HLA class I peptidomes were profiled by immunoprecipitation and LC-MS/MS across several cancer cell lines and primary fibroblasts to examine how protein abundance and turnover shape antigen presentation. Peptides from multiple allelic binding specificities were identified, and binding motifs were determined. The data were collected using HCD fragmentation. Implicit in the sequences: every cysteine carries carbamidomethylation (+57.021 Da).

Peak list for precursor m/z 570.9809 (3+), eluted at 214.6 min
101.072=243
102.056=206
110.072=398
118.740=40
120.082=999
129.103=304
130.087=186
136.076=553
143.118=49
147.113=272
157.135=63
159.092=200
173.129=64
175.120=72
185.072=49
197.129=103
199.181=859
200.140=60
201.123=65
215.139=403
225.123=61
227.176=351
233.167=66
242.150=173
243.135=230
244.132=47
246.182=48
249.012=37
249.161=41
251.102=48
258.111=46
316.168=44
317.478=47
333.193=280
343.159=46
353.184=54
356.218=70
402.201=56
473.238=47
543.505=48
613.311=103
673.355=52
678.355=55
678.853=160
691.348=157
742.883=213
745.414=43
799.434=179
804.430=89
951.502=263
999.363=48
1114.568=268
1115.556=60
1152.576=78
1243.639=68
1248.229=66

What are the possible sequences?
LLELQYFISRDWK
Match confidence: near certain
Competing matches: -

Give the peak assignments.
147.113 [y1], 333.193 [y2], 691.348 [y5], 804.430 [y6], 951.502 [y7], 1114.568 [y8], 678.355 [y10^2], 742.883 [y11^2], 799.434 [y12^2], 227.176 [b2], 356.218 [b3], 129.103 [y1-H2O], 130.087 [y1-NH3], 316.168 [y2-NH3], 613.311 [y9-NH3^2], 199.181 [a2], 173.129 [internal IS-CO], 201.123 [internal IS], 215.139 [internal LE-CO], 225.123 [internal LE-H2O], 242.150 [internal LQ], 243.135 [internal LE], 101.072 [Imm-Q], 102.056 [Imm-E], 120.082 [Imm-F], 136.076 [Imm-Y], 159.092 [Imm-W]

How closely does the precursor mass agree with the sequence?
Referenced to the computed m/z of 570.9786, the error is +4.0 ppm.

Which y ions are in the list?
y1, y2, y5, y6, y7, y8, y10, y11 and y12.

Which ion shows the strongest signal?
m/z: 120.082 | Ion: Imm-F | Description: the immonium ion of phenylalanine